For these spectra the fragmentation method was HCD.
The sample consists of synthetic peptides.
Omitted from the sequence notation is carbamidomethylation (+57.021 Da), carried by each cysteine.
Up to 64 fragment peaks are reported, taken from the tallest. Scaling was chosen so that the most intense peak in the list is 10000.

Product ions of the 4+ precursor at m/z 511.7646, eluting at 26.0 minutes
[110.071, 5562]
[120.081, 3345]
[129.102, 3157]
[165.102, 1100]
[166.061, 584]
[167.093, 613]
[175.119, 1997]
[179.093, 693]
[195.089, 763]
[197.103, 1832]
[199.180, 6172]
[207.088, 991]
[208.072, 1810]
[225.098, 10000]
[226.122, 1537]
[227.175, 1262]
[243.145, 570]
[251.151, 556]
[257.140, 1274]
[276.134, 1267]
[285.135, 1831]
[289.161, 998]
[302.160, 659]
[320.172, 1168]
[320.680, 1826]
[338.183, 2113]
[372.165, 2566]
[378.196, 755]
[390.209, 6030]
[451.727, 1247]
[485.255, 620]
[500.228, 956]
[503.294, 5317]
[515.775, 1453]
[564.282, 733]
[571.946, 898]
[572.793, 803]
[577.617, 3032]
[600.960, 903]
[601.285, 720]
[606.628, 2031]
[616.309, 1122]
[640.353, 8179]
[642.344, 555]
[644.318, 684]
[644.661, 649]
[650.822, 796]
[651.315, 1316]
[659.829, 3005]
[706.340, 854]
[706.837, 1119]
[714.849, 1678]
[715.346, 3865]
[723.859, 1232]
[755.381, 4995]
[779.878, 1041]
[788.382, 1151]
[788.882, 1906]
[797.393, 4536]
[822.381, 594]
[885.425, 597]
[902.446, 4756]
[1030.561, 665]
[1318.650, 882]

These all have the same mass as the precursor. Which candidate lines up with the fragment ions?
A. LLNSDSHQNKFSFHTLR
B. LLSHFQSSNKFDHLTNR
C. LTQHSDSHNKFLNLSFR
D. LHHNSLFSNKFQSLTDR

LLSHFQSSNKFDHLTNR, option B. For the b and y ions, the match counts are 4 for A, 21 for B, 2 for C and 5 for D.

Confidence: 99%
Peaks accounted for: 110.071 imm. H, 120.081 imm. F, 175.119 y1, 197.103 int(SH-CO), 199.180 a2, 207.088 int(SH-H2O), 225.098 int(SH), 227.175 b2, 243.145 y4-H2O++, 251.151 int(HL), 257.140 int(HF-CO), 276.134 int(FQ), 285.135 int(HF), 289.161 y2, 320.172 int(LSH-H2O), 320.680 y5++, 338.183 int(LSH), 372.165 int(SHF), 378.196 y6++, 390.209 y3, 451.727 y7++, 500.228 int(SHFQ), 503.294 y4, 515.775 y8++, 564.282 y9-NH3++, 572.793 y9++, 577.617 y14+++, 606.628 y15+++, 616.309 y10++, 640.353 y5, 644.318 y16+++, 650.822 y11-H2O++, 651.315 y11-NH3++, 659.829 y11++, 714.849 y12-H2O++, 715.346 y12-NH3++, 723.859 y12++, 755.381 y6, 788.382 y13-H2O++, 788.882 y13-NH3++, 797.393 y13++, 885.425 y7-NH3, 902.446 y7, 1318.650 y11